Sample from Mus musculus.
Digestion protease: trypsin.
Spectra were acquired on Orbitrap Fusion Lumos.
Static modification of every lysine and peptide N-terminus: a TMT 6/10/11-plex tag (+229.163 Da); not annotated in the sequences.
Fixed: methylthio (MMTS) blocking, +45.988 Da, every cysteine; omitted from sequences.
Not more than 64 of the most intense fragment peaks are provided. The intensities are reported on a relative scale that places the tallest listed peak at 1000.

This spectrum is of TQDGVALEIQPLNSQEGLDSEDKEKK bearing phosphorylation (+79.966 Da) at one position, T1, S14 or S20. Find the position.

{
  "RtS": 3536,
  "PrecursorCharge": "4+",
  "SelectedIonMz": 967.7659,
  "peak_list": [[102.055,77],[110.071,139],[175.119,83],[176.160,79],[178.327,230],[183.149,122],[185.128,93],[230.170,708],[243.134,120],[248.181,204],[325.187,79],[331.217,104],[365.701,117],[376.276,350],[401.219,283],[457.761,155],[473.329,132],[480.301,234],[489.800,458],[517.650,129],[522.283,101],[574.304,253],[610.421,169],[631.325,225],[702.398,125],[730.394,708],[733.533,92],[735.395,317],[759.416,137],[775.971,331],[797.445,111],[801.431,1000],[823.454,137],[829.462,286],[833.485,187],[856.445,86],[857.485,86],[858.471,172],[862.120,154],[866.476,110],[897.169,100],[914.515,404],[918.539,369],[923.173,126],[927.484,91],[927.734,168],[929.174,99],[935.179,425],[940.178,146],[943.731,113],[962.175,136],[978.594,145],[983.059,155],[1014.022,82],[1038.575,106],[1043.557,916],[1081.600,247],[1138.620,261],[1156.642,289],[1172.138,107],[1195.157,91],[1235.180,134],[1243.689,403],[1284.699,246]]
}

Checked against y(7)^2+ at 775.971, y(8)^2+ at 833.485 and y(10)^2+ at 918.539: S14 fits, no fit for S20. Ion(s) b(5) at 730.394, b(6) at 801.431 and b(8) at 1043.557: match for S14, no match for T1. Position of the modification: S14. Written out: TQDGVALEIQPLNS(+79.97)QEGLDSEDKEKK.

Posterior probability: 0.99
Ions assigned: {"y(1)": 376.28, "y(2)": 733.53, "y(4)^2+": 610.42, "y(7)^2+": 775.97, "y(7)^3+": 517.65, "y(8)^2+": 833.49, "y(10)^2+": 918.54, "y(11)^2+": 983.06, "y(16)^3+": 862.12, "b(1)": 331.22, "b(3)": 574.30, "b(4)": 631.33, "b(5)": 730.39, "b(6)": 801.43, "b(7)": 914.52, "b(8)": 1043.56, "b(9)": 1156.64, "b(10)": 1284.70, "y(12)-NH3^2+": 1038.58, "y(13)-H3PO4^2+": 1081.60, "y(15)-H3PO4^2+": 1195.16, "y(16)-H3PO4^2+": 1243.69, "a(5)": 702.40, "internal AL": 185.13, "internal LE": 243.13, "internal PLN": 325.19, "imm E": 102.06, "cleaved tag": 230.17}